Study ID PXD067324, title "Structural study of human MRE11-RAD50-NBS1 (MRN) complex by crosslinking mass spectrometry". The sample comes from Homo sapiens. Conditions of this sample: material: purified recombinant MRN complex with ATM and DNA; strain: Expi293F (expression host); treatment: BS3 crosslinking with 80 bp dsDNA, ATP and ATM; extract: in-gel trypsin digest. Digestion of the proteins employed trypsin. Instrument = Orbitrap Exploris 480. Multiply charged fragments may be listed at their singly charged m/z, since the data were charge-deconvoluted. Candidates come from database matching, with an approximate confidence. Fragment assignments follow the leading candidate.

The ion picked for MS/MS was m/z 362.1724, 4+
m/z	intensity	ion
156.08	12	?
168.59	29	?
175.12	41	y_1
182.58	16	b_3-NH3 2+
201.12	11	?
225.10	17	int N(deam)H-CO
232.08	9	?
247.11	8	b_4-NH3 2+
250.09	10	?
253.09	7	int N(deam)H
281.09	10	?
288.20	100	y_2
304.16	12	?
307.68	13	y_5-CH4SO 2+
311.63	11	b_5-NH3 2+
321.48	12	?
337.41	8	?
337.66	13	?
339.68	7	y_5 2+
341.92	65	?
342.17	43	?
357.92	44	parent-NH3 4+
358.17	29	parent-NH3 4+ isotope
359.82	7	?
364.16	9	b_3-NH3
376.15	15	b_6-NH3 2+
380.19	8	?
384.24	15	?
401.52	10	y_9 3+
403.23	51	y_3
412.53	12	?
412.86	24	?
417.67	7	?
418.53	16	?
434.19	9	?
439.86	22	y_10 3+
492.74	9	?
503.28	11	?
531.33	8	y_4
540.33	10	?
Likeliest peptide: KN(deam)HEEEM(ox)KDLR
Probability correct: 85%
Other possibilities: nothing close
Precursor error: -0.8 ppm
Matched intensity: 53%
Cleavages seen: 7 of 10